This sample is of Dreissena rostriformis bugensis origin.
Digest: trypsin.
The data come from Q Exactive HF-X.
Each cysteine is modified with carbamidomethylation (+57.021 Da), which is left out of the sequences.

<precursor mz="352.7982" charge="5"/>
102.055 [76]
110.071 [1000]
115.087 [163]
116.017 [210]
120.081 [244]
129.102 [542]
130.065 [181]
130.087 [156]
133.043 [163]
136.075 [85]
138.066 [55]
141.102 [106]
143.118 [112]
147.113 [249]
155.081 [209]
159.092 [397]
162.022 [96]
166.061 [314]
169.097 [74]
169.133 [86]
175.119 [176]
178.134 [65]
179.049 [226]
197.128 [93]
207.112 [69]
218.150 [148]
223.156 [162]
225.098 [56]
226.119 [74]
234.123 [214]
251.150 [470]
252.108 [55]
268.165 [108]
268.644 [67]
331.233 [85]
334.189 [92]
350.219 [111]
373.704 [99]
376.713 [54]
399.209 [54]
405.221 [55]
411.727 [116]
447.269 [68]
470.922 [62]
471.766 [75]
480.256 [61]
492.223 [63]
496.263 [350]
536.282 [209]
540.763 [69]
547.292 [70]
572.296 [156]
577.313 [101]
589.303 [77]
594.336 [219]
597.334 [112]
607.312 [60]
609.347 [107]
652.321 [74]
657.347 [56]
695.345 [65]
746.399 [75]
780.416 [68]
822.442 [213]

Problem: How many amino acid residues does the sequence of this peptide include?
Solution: It has 16 residues.

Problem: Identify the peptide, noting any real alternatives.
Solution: VIHPGLPSHPQHELAK - 99%

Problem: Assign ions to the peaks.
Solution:
ion	m/z
immonium E	102.055
immonium H	110.071
y1-H2O	129.102
y1-NH3	130.087
y1	147.113
y2	218.150
internal-PGL	268.165
y3	331.233
b3	350.219
internal-IHPG	405.221
y7++	411.727
b4	447.269
y13+++	470.922
y8++	480.256
y10++	572.296
y5	597.334
y12++	657.347
y7	822.442

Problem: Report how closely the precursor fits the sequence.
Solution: The m/z calculates to 352.7979, so the error is +1.0 ppm.